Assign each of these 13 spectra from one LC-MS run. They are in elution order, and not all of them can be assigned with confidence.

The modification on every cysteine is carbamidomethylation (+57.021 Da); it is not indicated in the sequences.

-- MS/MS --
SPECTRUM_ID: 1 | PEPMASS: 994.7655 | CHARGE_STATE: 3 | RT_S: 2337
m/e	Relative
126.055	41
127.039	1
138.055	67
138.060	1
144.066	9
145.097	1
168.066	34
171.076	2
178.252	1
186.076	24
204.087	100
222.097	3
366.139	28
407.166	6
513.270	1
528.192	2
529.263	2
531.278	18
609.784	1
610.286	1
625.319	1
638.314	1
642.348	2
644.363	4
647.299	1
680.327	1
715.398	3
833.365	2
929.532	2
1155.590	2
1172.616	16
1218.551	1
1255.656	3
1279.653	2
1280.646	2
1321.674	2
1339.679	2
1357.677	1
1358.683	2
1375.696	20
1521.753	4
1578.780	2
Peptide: N[Glycan:HexNAc5Hex4Fuc1]ETLALPAESK (prob. 90%)
Marked peaks: 138.06 [oxonium HexNAc fragment]; 144.07 [oxonium HexNAc fragment]; 168.07 [oxonium HexNAc-2H2O]; 186.08 [oxonium HexNAc-H2O]; 204.09 [oxonium HexNAc]; 366.14 [oxonium HexHexNAc]; 513.27 [y5-H2O]; 528.19 [oxonium Hex2HexNAc]; 529.26 [b5]; 531.28 [y5]; 625.32 [b6-NH3]; 642.35 [b6]; 644.36 [y6]; 715.40 [y7]; 929.53 [y9]; 1172.62 [Y0]; 1375.70 [Y1]; 1521.75 [Y1+Fuc]; 1578.78 [Y2]

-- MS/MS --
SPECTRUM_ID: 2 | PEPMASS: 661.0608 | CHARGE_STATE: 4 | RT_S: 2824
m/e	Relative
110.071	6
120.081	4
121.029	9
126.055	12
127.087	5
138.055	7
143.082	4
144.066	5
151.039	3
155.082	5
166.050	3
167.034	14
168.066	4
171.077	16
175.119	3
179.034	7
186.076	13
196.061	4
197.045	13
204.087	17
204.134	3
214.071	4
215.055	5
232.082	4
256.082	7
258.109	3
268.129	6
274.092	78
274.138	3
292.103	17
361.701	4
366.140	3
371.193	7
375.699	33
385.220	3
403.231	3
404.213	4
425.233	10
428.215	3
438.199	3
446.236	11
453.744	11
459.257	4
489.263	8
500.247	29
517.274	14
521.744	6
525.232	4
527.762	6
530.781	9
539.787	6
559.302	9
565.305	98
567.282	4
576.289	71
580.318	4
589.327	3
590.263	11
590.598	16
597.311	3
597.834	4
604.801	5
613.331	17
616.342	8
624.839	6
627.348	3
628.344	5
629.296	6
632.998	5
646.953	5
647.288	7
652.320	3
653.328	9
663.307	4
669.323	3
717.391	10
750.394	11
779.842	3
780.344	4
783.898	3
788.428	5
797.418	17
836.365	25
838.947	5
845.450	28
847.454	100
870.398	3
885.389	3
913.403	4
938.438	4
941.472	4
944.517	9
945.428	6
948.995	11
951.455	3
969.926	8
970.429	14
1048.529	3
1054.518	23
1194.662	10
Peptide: RVEDLHVGATVAPSSR, carrying O-linked sugar of composition HexNAc1Hex1NeuAc2 (+947.323 Da) at an undetermined site (prob. 90%)
Marked peaks: 110.07 [immonium H]; 120.08 [b2-NH3^2]; 138.06 [oxonium HexNAc fragment]; 144.07 [oxonium HexNAc fragment]; 168.07 [oxonium HexNAc-2H2O]; 175.12 [y1]; 186.08 [oxonium HexNAc-H2O]; 204.09 [oxonium HexNAc]; 274.09 [oxonium NeuAc-H2O]; 292.10 [oxonium NeuAc]; 366.14 [oxonium HexHexNAc]; 375.70 [b6^2]; 385.22 [b3]; 425.23 [b7^2]; 446.24 [y4]; 453.74 [b8^2]; 489.26 [b9^2]; 500.25 [b4]; 517.27 [y5]; 530.78 [b10-H2O^2]; 539.79 [b10^2]; 565.31 [Y0^3]; 580.32 [b11-H2O^2]; 597.83 [y12^2]; 613.33 [b5]; 616.34 [y6]; 624.84 [b12^2]; 633.00 [Y1^3]; 717.39 [y7]; 750.39 [b6]; 788.43 [y8]; 845.45 [y9]; 847.45 [Y0^2]; 944.52 [y10]; 949.00 [Y1^2]; 1194.66 [y12]

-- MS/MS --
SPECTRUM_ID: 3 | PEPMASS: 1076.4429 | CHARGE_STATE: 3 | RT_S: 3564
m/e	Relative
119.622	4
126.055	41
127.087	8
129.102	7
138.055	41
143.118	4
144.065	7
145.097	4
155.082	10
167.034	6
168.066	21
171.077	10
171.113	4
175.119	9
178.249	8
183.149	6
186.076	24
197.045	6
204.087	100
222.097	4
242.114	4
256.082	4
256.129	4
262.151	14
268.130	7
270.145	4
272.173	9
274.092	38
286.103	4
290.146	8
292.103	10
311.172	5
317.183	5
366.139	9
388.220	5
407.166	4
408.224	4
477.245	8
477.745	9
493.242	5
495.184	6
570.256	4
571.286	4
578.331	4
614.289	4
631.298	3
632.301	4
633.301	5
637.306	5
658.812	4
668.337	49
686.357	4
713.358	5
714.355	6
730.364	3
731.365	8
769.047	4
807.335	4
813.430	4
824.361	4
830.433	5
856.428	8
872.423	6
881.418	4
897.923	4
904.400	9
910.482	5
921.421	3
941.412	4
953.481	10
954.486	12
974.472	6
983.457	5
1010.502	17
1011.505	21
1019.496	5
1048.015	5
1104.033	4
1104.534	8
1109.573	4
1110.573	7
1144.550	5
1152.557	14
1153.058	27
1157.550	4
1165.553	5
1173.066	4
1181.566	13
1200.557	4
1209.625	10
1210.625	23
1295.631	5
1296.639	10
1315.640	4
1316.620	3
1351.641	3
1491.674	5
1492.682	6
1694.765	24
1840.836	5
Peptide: FEN[Glycan:HexNAc4Hex3Fuc1NeuAc1]QTGFPPPDSR (prob. 90%)
Marked peaks: 138.06 [oxonium HexNAc fragment]; 144.07 [oxonium HexNAc fragment]; 168.07 [oxonium HexNAc-2H2O]; 175.12 [y1]; 186.08 [oxonium HexNAc-H2O]; 204.09 [oxonium HexNAc]; 262.15 [y2]; 274.09 [oxonium NeuAc-H2O]; 292.10 [oxonium NeuAc]; 366.14 [oxonium HexHexNAc]; 571.29 [y5]; 614.29 [Y1+Fuc^3]; 668.34 [y6]; 807.34 [b7-NH3]; 824.36 [b7]; 872.42 [y8]; 904.40 [b8-NH3]; 921.42 [b8]; 1491.67 [Y0]; 1492.68 [Y0 iso1]; 1694.77 [Y1]; 1840.84 [Y1+Fuc]

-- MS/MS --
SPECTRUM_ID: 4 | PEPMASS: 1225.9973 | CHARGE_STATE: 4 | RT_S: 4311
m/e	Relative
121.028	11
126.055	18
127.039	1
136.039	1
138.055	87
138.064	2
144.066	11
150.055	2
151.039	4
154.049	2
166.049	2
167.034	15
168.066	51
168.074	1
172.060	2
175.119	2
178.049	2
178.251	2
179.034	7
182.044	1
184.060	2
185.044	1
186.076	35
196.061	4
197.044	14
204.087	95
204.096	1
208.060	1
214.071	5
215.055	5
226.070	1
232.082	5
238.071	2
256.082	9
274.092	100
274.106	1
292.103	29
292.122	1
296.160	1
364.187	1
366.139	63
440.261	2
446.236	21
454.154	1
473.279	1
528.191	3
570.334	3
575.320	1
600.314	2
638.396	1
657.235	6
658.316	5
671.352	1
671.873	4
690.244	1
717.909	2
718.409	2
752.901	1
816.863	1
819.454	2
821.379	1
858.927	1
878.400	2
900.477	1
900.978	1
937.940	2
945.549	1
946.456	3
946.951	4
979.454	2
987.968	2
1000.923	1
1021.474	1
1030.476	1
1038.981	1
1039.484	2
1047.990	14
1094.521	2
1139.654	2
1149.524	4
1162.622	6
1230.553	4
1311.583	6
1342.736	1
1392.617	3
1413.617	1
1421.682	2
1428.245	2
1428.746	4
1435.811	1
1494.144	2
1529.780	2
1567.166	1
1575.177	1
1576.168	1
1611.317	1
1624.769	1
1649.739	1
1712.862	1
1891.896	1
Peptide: TVYVHANQTGYPDPSSR with an N-glycan of about 3009 Da, composition not settled (prob. 90%)
Marked peaks: 138.06 [oxonium HexNAc fragment]; 144.07 [oxonium HexNAc fragment]; 168.07 [oxonium HexNAc-2H2O]; 175.12 [y1]; 186.08 [oxonium HexNAc-H2O]; 204.09 [oxonium HexNAc]; 274.09 [oxonium NeuAc-H2O]; 292.10 [oxonium NeuAc]; 364.19 [b3]; 366.14 [oxonium HexHexNAc]; 446.24 [y4]; 528.19 [oxonium Hex2HexNAc]; 600.31 [b5]; 657.24 [oxonium HexHexNAcNeuAc]; 658.32 [y6]; 671.35 [b6]; 821.38 [y7]; 878.40 [y8]; 946.46 [Y0^2]; 946.95 [Y0^2 iso1]; 979.45 [y9]; 1047.99 [Y1^2]; 1149.52 [Y2^2]; 1230.55 [Y3^2]; 1311.58 [Y4^2]; 1392.62 [Y5^2]; 1891.90 [Y0]

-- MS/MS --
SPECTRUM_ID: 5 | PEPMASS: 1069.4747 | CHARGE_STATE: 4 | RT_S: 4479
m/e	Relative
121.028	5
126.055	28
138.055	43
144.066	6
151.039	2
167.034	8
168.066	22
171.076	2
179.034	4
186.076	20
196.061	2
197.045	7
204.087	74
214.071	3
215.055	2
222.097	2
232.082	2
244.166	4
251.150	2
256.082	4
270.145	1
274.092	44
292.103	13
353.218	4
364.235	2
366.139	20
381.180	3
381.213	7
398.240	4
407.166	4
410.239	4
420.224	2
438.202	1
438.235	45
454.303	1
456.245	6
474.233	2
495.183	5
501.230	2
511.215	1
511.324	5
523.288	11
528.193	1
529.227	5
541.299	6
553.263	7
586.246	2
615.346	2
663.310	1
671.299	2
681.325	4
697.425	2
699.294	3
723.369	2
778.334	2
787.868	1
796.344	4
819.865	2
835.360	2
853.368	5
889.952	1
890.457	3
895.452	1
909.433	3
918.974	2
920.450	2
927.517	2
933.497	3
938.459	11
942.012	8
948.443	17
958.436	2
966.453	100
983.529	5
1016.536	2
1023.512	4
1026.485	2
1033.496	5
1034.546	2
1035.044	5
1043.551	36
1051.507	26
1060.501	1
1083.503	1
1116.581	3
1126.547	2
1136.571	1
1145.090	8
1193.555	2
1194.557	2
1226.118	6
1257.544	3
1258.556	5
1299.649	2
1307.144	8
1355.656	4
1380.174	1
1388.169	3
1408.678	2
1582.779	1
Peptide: LHINHNN[Glycan:HexNAc5Hex4Fuc1NeuAc2]LTESVGPLPK (prob. 90%)
Marked peaks: 138.06 [oxonium HexNAc fragment]; 144.07 [oxonium HexNAc fragment]; 168.07 [oxonium HexNAc-2H2O]; 186.08 [oxonium HexNAc-H2O]; 204.09 [oxonium HexNAc]; 244.17 [y2]; 251.15 [b2]; 274.09 [oxonium NeuAc-H2O]; 292.10 [oxonium NeuAc]; 364.24 [b3]; 366.14 [oxonium HexHexNAc]; 454.30 [y4]; 511.32 [y5]; 528.19 [oxonium Hex2HexNAc]; 697.43 [y7]; 927.52 [y9]; 942.01 [Y0^2]; 1043.55 [Y1^2]; 1116.58 [Y1+Fuc^2]; 1145.09 [Y2^2]; 1226.12 [Y3^2]; 1307.14 [Y4^2]; 1388.17 [Y5^2]

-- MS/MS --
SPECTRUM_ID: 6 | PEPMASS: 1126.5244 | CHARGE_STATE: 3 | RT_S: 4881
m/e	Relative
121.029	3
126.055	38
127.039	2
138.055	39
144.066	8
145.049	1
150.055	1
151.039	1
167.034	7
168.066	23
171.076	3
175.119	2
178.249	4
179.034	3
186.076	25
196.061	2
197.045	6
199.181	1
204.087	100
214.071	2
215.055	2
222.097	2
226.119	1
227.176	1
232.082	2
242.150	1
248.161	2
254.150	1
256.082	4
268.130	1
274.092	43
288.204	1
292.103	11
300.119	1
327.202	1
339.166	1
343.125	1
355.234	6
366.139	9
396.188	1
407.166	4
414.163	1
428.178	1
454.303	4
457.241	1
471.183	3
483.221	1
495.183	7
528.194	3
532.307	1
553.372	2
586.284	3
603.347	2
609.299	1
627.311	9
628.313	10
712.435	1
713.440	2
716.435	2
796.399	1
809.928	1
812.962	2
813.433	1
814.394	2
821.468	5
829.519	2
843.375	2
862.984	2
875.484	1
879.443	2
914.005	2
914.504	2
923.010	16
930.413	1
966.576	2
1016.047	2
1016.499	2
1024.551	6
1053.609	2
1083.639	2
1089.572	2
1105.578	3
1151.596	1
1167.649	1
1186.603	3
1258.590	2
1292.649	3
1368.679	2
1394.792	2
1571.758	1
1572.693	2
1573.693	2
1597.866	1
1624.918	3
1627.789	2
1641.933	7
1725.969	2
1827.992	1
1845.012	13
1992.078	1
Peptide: LLQVVYLHSNNITK, glycosylated (about 1736 Da of glycan, composition uncertain) (prob. 90%)
Marked peaks: 138.06 [oxonium HexNAc fragment]; 144.07 [oxonium HexNAc fragment]; 168.07 [oxonium HexNAc-2H2O]; 186.08 [oxonium HexNAc-H2O]; 199.18 [a2]; 204.09 [oxonium HexNAc]; 227.18 [b2]; 242.15 [internal LQ]; 248.16 [y2]; 274.09 [oxonium NeuAc-H2O]; 292.10 [oxonium NeuAc]; 327.20 [internal QVV]; 355.23 [b3]; 366.14 [oxonium HexHexNAc]; 454.30 [b4]; 528.19 [oxonium Hex2HexNAc]; 553.37 [b5]; 716.44 [b6]; 796.40 [y7-NH3]; 821.47 [Y0^2]; 829.52 [b7]; 923.01 [Y1^2]; 966.58 [b8]; 1024.55 [Y2^2]; 1053.61 [b9]; 1089.57 [y9]; 1105.58 [Y3^2]; 1167.65 [b10]; 1186.60 [Y4^2]; 1394.79 [b12]; 1641.93 [Y0]; 1845.01 [Y1]

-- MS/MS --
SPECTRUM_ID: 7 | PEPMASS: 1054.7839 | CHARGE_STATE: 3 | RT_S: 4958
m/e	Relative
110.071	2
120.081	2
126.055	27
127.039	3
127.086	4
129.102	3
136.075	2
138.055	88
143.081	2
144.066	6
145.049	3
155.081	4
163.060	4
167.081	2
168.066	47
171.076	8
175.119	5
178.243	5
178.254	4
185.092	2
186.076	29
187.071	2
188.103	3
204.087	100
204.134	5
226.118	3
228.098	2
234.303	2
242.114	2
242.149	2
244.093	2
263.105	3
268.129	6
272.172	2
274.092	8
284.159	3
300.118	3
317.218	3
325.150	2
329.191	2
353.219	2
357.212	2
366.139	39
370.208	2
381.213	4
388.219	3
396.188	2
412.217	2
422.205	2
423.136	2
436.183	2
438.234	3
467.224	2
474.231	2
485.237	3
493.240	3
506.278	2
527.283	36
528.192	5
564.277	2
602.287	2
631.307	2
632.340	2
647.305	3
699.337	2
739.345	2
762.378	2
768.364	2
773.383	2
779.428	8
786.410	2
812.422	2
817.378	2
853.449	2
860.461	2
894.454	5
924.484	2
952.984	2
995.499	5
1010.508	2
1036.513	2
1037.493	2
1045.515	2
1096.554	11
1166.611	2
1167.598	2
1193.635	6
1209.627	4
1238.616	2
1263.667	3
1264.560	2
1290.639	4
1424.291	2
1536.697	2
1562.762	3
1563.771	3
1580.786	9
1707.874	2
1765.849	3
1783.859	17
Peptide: EAGN[Glycan:HexNAc3Hex6]ITTDGYEILGK (prob. 90%)
Marked peaks: 129.10 [y1-H2O]; 136.08 [immonium Y]; 138.06 [oxonium HexNAc fragment]; 144.07 [oxonium HexNAc fragment]; 168.07 [oxonium HexNAc-2H2O]; 186.08 [oxonium HexNAc-H2O]; 204.09 [oxonium HexNAc]; 204.13 [y2]; 317.22 [y3]; 366.14 [oxonium HexHexNAc]; 381.21 [y7-H2O^2]; 467.22 [b5-H2O]; 485.24 [b5]; 528.19 [oxonium Hex2HexNAc]; 779.43 [y7]; 894.45 [y8]; 995.50 [y9]; 1096.55 [y10]; 1209.63 [y11]; 1264.56 [b12]; 1580.79 [Y0]; 1783.86 [Y1]

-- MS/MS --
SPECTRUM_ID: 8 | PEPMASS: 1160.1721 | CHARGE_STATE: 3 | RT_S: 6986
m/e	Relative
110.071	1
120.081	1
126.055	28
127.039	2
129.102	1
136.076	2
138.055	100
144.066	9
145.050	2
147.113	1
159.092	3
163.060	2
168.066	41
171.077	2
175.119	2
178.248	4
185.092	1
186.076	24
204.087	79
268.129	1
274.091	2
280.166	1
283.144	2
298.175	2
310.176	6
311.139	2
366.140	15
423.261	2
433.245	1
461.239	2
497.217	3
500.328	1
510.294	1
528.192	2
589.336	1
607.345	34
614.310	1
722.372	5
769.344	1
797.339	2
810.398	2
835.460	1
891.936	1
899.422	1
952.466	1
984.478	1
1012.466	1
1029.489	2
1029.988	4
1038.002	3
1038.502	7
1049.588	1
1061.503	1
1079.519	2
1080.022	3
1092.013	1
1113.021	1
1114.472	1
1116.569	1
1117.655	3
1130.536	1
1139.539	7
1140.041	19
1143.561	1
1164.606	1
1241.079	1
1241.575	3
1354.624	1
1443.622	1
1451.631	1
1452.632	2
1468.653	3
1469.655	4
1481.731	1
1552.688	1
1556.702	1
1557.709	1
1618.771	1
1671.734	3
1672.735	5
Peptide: YFWYHNDTLLDPSLYK with an N-glycan of about 1404 Da, composition not settled (prob. 90%)
Marked peaks: 110.07 [immonium H]; 120.08 [immonium F]; 129.10 [y1-H2O]; 136.08 [immonium Y]; 138.06 [oxonium HexNAc fragment]; 144.07 [oxonium HexNAc fragment]; 147.11 [y1]; 159.09 [immonium W]; 168.07 [oxonium HexNAc-2H2O]; 185.09 [internal PS]; 186.08 [oxonium HexNAc-H2O]; 204.09 [oxonium HexNAc]; 280.17 [internal PSL-H2O]; 283.14 [a2]; 298.18 [internal PSL]; 310.18 [y2]; 311.14 [b2]; 366.14 [oxonium HexHexNAc]; 423.26 [y3]; 461.24 [internal PSLY]; 497.22 [b3]; 510.29 [y4]; 528.19 [oxonium Hex2HexNAc]; 589.34 [y5-H2O]; 607.35 [y5]; 722.37 [y6]; 769.34 [a5]; 797.34 [b5]; 835.46 [y7]; 1038.00 [Y0^2]; 1038.50 [Y0^2 iso1]; 1049.59 [y9]; 1139.54 [Y1^2]; 1164.61 [y10]; 1241.08 [Y2^2]; 1241.58 [Y2^2 iso1]; 1451.63 [b11-NH3]; 1452.63 [b11-NH3 iso1]; 1468.65 [b11]; 1469.66 [b11 iso1]

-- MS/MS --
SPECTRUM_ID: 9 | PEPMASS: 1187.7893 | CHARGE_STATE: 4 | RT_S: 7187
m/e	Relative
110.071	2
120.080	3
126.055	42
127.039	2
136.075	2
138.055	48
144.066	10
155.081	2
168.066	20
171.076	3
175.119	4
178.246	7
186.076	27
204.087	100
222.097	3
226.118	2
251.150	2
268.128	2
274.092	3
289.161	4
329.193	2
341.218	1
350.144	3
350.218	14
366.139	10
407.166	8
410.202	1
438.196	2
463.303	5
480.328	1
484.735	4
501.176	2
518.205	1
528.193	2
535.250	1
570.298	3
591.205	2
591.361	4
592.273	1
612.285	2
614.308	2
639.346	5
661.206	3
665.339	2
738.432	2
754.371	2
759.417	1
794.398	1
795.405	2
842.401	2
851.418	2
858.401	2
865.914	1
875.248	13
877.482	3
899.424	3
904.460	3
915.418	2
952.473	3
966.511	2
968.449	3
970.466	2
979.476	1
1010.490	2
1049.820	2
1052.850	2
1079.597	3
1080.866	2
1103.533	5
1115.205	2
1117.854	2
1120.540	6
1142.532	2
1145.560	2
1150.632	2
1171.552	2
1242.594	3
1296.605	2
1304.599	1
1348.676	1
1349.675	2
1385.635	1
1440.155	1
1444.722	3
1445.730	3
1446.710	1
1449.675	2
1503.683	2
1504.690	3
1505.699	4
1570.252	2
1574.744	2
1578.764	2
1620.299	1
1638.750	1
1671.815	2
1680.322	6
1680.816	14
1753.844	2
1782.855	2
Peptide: VIHLQFNNIASITDDTFCKANDTSYIR with an N-glycan of about 1591 Da, composition not settled, taking the precursor as the M+1 isotope peak (prob. 90%)
Marked peaks: 110.07 [immonium H]; 120.08 [immonium F]; 136.08 [immonium Y]; 138.06 [oxonium HexNAc fragment]; 144.07 [oxonium HexNAc fragment]; 168.07 [oxonium HexNAc-2H2O]; 175.12 [y1]; 186.08 [oxonium HexNAc-H2O]; 204.09 [oxonium HexNAc]; 251.15 [internal IH]; 350.22 [b3]; 366.14 [oxonium HexHexNAc]; 463.30 [b4]; 528.19 [oxonium Hex2HexNAc]; 591.36 [b5]; 639.35 [y5]; 738.43 [b6]; 754.37 [y6]; 966.51 [b8]; 1052.85 [Y0^3]; 1079.60 [b9]; 1120.54 [Y1^3]; 1150.63 [b10]; 1578.76 [Y0^2]; 1680.32 [Y1^2]; 1680.82 [Y1^2 iso1]

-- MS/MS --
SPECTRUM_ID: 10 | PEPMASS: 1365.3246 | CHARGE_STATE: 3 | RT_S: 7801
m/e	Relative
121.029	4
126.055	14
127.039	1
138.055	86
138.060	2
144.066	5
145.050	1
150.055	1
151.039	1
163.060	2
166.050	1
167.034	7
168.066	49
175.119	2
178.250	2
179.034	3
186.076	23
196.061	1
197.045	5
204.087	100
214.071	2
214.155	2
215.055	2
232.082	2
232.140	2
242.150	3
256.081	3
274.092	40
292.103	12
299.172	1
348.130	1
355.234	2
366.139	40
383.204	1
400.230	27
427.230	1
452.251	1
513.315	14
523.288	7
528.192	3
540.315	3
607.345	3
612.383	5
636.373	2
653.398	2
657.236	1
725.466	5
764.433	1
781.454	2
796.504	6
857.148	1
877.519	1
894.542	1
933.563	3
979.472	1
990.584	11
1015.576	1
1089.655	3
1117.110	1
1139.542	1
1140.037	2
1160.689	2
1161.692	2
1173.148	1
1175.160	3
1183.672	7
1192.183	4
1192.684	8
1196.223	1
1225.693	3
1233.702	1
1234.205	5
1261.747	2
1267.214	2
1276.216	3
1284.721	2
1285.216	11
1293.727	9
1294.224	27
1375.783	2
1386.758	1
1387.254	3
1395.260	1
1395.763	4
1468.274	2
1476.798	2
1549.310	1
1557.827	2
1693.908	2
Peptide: QLINALQIN[Glycan:HexNAc3Hex5NeuAc1]NTAVGHALVLPAGR (prob. 90%)
Marked peaks: 138.06 [oxonium HexNAc fragment]; 144.07 [oxonium HexNAc fragment]; 168.07 [oxonium HexNAc-2H2O]; 175.12 [y1]; 186.08 [oxonium HexNAc-H2O]; 204.09 [oxonium HexNAc]; 214.16 [a2]; 232.14 [y2]; 242.15 [b2]; 274.09 [oxonium NeuAc-H2O]; 292.10 [oxonium NeuAc]; 299.17 [internal INA]; 355.23 [b3]; 366.14 [oxonium HexHexNAc]; 383.20 [y4-NH3]; 400.23 [y4]; 427.23 [internal NALQ]; 452.25 [b4-NH3]; 513.32 [y5]; 523.29 [b5-NH3]; 528.19 [oxonium Hex2HexNAc]; 540.32 [b5]; 612.38 [y6]; 636.37 [b6-NH3]; 653.40 [b6]; 657.24 [oxonium HexHexNAcNeuAc]; 725.47 [y7]; 764.43 [b7-NH3]; 781.45 [b7]; 796.50 [y8]; 877.52 [b8-NH3]; 894.54 [b8]; 933.56 [y9]; 990.58 [y10]; 1089.66 [y11]; 1160.69 [y12]; 1161.69 [y12 iso1]; 1192.18 [Y0^2]; 1192.68 [Y0^2 iso1]; 1261.75 [y13]; 1293.73 [Y1^2]; 1294.22 [Y1^2 iso1]; 1375.78 [y14]; 1395.26 [Y2^2]

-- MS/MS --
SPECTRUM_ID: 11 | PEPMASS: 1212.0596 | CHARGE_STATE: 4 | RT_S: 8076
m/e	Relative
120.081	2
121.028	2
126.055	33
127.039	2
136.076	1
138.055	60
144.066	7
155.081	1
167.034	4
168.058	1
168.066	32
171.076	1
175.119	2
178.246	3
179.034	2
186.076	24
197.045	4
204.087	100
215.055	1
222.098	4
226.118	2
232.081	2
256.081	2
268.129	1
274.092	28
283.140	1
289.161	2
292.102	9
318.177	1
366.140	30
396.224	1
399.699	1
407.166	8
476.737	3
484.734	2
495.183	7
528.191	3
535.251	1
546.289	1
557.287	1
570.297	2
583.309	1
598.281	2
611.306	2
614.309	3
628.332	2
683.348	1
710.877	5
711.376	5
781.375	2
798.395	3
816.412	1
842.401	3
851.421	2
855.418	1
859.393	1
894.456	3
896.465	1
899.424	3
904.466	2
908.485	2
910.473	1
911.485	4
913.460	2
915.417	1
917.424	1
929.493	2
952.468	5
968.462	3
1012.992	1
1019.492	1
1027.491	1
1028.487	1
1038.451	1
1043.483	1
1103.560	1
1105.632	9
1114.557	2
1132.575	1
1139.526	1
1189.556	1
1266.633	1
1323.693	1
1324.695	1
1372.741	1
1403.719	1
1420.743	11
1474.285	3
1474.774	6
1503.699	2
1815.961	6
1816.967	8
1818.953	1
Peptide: no confident match

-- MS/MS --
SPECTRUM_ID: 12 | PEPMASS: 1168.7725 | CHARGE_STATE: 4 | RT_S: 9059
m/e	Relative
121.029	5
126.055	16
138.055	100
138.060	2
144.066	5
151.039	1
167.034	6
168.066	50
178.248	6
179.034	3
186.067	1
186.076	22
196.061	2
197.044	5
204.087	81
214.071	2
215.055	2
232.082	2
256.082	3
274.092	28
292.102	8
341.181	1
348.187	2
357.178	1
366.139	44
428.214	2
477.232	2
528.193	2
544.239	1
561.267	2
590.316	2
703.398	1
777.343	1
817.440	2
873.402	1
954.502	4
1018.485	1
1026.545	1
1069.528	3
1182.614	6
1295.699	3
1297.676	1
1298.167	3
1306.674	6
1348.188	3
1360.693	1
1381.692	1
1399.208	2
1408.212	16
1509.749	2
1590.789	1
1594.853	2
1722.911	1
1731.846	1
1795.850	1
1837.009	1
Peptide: AFENVTDLQWLILDHNLLENSK with an N-glycan of about 2060 Da, composition not settled (prob. 90%)
Marked peaks: 138.06 [oxonium HexNAc fragment]; 144.07 [oxonium HexNAc fragment]; 168.07 [oxonium HexNAc-2H2O]; 186.08 [oxonium HexNAc-H2O]; 204.09 [oxonium HexNAc]; 274.09 [oxonium NeuAc-H2O]; 292.10 [oxonium NeuAc]; 348.19 [y3]; 357.18 [y9^3]; 366.14 [oxonium HexHexNAc]; 477.23 [y4]; 528.19 [oxonium Hex2HexNAc]; 544.24 [b5-NH3]; 561.27 [b5]; 590.32 [y5]; 703.40 [y6]; 777.34 [b7]; 817.44 [y7]; 873.40 [b8-NH3]; 954.50 [y8]; 1018.49 [b9]; 1026.55 [y17^2]; 1069.53 [y9]; 1182.61 [y10]; 1295.70 [y11]; 1306.67 [Y0^2]; 1408.21 [Y1^2]; 1509.75 [Y2^2]; 1590.79 [Y3^2]; 1594.85 [y13]; 1722.91 [y14]

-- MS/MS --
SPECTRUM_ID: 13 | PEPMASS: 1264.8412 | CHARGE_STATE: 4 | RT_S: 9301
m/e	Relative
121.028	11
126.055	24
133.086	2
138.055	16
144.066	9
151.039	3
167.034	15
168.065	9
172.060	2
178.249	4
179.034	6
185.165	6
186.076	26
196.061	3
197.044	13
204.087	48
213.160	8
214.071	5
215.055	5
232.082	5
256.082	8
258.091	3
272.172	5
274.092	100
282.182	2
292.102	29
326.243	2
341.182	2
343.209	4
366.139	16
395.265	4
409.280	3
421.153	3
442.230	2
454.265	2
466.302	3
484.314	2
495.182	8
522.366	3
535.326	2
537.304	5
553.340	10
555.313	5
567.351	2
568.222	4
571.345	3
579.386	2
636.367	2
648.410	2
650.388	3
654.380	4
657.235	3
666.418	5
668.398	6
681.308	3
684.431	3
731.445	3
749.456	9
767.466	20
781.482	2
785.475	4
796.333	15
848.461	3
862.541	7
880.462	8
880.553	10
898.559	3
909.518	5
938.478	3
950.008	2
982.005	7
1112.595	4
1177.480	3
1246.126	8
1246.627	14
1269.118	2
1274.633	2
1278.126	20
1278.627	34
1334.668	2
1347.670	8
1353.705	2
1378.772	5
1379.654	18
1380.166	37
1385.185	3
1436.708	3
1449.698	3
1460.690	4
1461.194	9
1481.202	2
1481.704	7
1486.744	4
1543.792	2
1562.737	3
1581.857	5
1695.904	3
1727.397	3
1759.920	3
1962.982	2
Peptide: unidentified

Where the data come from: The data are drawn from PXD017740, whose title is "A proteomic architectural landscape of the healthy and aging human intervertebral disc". Biological source: Homo sapiens. Spatial proteomics of human lumbar intervertebral discs from a young and an aged cadaver, sampling 11 locations (outer and inner annulus fibrosus, nucleus pulposus and transition zone) across three disc levels to build a reference proteome and describe age-related changes. Conditions of this sample: material: intervertebral disc; extract: 4M guanidine hydrochloride extract, tryptic peptides; fraction: high pH reversed-phase fraction 2. enzyme=trypsin. Instrument: Orbitrap Fusion Lumos (fragmentation by HCD).